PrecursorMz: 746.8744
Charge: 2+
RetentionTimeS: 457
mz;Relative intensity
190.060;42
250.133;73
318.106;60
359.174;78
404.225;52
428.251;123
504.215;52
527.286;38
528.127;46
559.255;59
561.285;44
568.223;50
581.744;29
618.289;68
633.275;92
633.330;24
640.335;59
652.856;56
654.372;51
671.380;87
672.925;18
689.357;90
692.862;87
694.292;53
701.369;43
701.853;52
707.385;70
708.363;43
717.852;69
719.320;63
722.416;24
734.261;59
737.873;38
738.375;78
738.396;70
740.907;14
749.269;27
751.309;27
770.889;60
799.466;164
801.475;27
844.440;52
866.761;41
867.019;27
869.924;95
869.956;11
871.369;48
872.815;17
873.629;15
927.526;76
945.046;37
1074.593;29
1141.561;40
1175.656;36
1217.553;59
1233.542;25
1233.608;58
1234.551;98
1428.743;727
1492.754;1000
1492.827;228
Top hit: (+42.01)-M(+15.99)QTFQKPENALK (0.99)
Formula: C65H105N17O21S
Cleavages seen: 6 of 11
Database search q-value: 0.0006
Precursor neutral mass: 1491.734 Da
Stretches of unproven order: M1-Q2, P7-A10, L11-K12
Explained peaks: 318.11 is b2 | 428.25 is y4-NH3 | 671.38 is y6 | 694.29 is b5 | 737.87 is p-H2O++ | 738.38 is p-NH3++ | 799.47 is y7 | 927.53 is y8 | 1074.59 is y9 | 1175.66 is y10 | 1233.54 is b10 | 1492.75 is p

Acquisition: Proteins were digested with trypsin.